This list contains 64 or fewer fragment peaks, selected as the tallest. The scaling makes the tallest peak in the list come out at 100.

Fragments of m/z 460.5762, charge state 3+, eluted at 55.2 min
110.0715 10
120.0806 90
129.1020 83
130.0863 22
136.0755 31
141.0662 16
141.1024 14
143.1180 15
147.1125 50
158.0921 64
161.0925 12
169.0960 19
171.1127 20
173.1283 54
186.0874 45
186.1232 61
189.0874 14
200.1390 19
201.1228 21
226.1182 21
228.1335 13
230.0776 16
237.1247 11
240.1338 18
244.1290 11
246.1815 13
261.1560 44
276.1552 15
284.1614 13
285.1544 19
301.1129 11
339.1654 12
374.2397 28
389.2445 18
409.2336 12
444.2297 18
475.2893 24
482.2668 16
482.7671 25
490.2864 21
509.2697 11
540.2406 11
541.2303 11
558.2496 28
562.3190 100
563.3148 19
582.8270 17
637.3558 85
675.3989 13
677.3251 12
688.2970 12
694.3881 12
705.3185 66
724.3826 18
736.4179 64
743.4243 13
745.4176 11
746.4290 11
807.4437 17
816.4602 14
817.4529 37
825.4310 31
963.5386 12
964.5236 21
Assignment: DNAKEFISTLNK
Est. probability: 99%
Mods: none | Chemical formula: C60H98N16O21 | Backbone bonds with an ion: 9 of 11 | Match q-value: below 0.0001 | Order taken from the database: D1-N2, K4-E5
Assignments:
110.0715 10 none
120.0806 90 imm F
129.1020 83 y1-H2O
130.0863 22 y1-NH3
136.0755 31 none
141.0662 16 none
141.1024 14 none
143.1180 15 none
147.1125 50 y1
158.0921 64 none
161.0925 12 none
169.0960 19 none
171.1127 20 none
173.1283 54 none
186.0874 45 none
186.1232 61 none
189.0874 14 none
200.1390 19 none
201.1228 21 none
226.1182 21 none
228.1335 13 none
230.0776 16 b2
237.1247 11 none
240.1338 18 none
244.1290 11 y2-NH3
246.1815 13 none
261.1560 44 y2
276.1552 15 none
284.1614 13 none
285.1544 19 none
301.1129 11 b3
339.1654 12 none
374.2397 28 y3
389.2445 18 none
409.2336 12 none
444.2297 18 none
475.2893 24 y4
482.2668 16 none
482.7671 25 none
490.2864 21 none
509.2697 11 none
540.2406 11 b5-H2O
541.2303 11 b5-NH3
558.2496 28 b5
562.3190 100 y5
563.3148 19 none
582.8270 17 none
637.3558 85 none
675.3989 13 y6
677.3251 12 a6
688.2970 12 b6-NH3
694.3881 12 none
705.3185 66 b6
724.3826 18 none
736.4179 64 none
743.4243 13 none
745.4176 11 none
746.4290 11 none
807.4437 17 none
816.4602 14 none
817.4529 37 none
825.4310 31 none
963.5386 12 none
964.5236 21 none

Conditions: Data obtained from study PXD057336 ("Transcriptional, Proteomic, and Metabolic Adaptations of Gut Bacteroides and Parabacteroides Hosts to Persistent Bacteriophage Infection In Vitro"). Proteins were digested with trypsin. The instrument in this experiment was Orbitrap Exploris 480; ions were fragmented by HCD.